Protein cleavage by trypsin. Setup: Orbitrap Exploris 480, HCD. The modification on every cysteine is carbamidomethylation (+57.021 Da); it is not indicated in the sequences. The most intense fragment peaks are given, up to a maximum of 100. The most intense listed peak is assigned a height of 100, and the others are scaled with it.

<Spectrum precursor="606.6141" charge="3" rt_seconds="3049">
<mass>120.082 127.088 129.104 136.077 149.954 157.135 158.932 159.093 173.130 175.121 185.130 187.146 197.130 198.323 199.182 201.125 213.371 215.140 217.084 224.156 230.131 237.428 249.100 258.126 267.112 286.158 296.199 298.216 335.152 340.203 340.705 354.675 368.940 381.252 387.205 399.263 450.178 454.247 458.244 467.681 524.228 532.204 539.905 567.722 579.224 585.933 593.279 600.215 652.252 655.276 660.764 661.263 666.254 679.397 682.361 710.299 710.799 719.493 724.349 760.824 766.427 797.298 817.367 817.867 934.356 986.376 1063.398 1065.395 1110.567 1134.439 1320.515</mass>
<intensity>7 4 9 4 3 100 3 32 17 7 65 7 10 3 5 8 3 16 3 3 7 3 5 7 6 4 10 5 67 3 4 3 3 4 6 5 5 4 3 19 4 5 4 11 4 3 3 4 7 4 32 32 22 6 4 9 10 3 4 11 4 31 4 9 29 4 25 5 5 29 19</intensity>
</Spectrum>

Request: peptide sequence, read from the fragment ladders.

With m/z 606.6141 and charge 3+, the precursor has a neutral mass of 1816.820 Da.

y fragments, read from the C-terminus, starting with one water and one proton (19.018):
y1 175.121: +156.103 = R
y2 335.152: +160.031 = C(+57.02)
y3 450.178: +115.026 = D
y4 579.224: +129.046 = E
y5 666.254: +87.030 = S
y6 797.298: +131.044 = M
y7 934.356: +137.058 = H
y8 1063.398: +129.042 = E
y9 1134.439: +71.041 = A
y10 1320.515: +186.076 = W
From: last y ion; to: whole peptide (MH+); difference: 497.31 = a gap (residues unknown)

b ions: N-terminus first, starting mass one proton (1.007):
b2 185.130: +184.123 = tentatively A + L/I, order unknown
b3 298.216: +113.086 = L/I
b4 399.263: +101.047 = T

The complement of y 1320.515 lies 99.06 from b 399.263: V

Putting the steps together: <gap 184.123>LTVWAEHMSEDCR. This is not a full sequence. L stands for leucine or isoleucine, which have the same mass.

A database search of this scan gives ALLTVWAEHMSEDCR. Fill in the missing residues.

- AL: calculated 184.121, observed 184.123
Total: 1816.824 Da calculated, 1816.820 Da from the precursor.

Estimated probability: 99%
Peaks accounted for: 175.121 (y(1)), 335.152 (y(2)), 450.178 (y(3)), 579.224 (y(4)), 666.254 (y(5)), 797.298 (y(6)), 934.356 (y(7)), 467.681 (y(7)^2), 1063.398 (y(8)), 532.204 (y(8)^2), 1134.439 (y(9)), 567.722 (y(9)^2), 1320.515 (y(10)), 660.764 (y(10)^2), 710.299 (y(11)^2), 760.824 (y(12)^2), 817.367 (y(13)^2), 185.130 (b(2)), 298.216 (b(3)), 399.263 (b(4)), 652.252 (y(10)-NH3^2), 381.252 (b(4)-H2O), 157.135 (a(2)), 173.130 (int. TV-CO), 187.146 (int. LT-CO), 197.130 (int. LT-H2O), 201.125 (int. TV), 215.140 (int. LT), 217.084 (int. SE), 230.131 (int. WA-CO), 249.100 (int. EH-H2O), 258.126 (int. WA), 267.112 (int. EH), 286.158 (int. VW), 387.205 (int. TVW), 458.244 (int. TVWA), 524.228 (int. WAEH), 159.093 (imm. W), 661.263 (y(10)^2 M+1), 710.799 (y(11)^2 M+1)